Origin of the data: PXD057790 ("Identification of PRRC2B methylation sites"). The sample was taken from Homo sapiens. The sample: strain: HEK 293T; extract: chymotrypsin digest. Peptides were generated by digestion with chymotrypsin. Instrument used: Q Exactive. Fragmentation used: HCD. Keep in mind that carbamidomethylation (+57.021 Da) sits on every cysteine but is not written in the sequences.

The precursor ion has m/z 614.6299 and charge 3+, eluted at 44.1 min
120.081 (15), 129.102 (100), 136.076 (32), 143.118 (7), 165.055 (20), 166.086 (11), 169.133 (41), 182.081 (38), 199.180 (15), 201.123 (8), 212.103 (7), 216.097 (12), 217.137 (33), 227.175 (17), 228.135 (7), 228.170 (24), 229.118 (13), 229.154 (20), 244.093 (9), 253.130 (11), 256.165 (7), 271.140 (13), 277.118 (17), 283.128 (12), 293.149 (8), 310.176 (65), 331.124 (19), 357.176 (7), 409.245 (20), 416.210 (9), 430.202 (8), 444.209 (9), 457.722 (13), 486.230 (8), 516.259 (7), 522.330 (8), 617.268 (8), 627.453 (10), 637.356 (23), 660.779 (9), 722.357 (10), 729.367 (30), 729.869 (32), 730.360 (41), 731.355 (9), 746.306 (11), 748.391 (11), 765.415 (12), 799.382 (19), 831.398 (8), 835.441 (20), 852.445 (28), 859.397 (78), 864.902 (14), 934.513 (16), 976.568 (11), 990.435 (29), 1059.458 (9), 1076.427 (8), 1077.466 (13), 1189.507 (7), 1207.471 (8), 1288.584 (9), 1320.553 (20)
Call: LMDRVDEMSQDIVKY
How sure: very high
Elemental formula: C78H128N20O27S2
Theoretical neutral mass: 1840.8699 Da
Precursor error: -1.1 ppm
Intensity explained: 55%
Cleavages seen: 12 of 14
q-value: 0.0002
Neutral mass: 1840.868 Da
Peak assignments: b7 = 859.397, y2 = 310.176, b6 = 730.360, y1 = 182.081, a2 = 217.137, immonium Y = 136.076, b8 = 990.435, y7 = 852.445, int(VK) = 228.170, y5 = 637.356, b11 = 1320.553, y3 = 409.245, y13^2 = 799.382, int(SQD) = 331.124, y14^2 = 864.902, b9 = 1077.466, int(DI) = 229.118, int(SQ) = 216.097, y6 = 765.415, y6-NH3 = 748.391, int(SQDI) = 444.209, b11^2 = 660.779, b9-H2O = 1059.458, int(QD) = 244.093, b7^2 = 430.202, int(DRVD) = 486.230, a7 = 831.398, int(DI-CO) = 201.123, y4 = 522.330, y2-NH3 = 293.149, int(QDI) = 357.176, b4 = 516.259